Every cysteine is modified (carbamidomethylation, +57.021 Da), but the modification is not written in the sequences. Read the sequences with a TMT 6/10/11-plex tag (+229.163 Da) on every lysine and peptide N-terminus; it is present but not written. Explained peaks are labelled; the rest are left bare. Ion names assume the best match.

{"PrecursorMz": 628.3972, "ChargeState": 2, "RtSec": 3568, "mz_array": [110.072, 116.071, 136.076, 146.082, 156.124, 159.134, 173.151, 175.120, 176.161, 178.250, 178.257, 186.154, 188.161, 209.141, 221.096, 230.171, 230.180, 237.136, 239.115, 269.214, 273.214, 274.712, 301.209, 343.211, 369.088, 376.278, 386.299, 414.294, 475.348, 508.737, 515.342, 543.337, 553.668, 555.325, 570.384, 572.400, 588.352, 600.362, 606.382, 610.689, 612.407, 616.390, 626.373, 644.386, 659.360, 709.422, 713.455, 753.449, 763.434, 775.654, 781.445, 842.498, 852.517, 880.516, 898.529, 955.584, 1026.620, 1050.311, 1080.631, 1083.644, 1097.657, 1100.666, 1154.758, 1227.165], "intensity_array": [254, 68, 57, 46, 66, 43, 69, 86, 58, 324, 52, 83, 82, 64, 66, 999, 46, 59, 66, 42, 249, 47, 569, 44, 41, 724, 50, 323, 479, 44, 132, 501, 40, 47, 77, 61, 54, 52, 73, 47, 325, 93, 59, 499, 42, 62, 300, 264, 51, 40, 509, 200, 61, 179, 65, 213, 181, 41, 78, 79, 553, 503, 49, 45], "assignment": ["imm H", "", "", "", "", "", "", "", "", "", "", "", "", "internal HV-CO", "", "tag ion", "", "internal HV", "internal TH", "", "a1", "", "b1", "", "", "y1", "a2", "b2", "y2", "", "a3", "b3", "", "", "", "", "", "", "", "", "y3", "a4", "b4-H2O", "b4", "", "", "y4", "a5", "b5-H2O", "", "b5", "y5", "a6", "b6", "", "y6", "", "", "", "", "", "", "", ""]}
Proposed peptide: ALETHVK
Reliability: 99%
Modified residues: only the fixed ones | Elemental formula: C51[13C]8H100N12[15N]2O15 | Calculated mass: 1254.7702 Da | Precursor mass error: +7.7 ppm | Bond coverage: 6 of 6 | Neutral mass: 1254.780 Da | Order not fixed by the main ion series: none

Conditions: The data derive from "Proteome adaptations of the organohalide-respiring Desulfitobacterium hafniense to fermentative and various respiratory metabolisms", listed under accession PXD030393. Organism(s): Desulfitobacterium hafniense DCB-2. Sample conditions: strain: DCB-2; material: cells; extract: OFF-Gel peptide fraction; fraction: 09. The protease here was trypsin. Instrument: Orbitrap Fusion Lumos, HCD.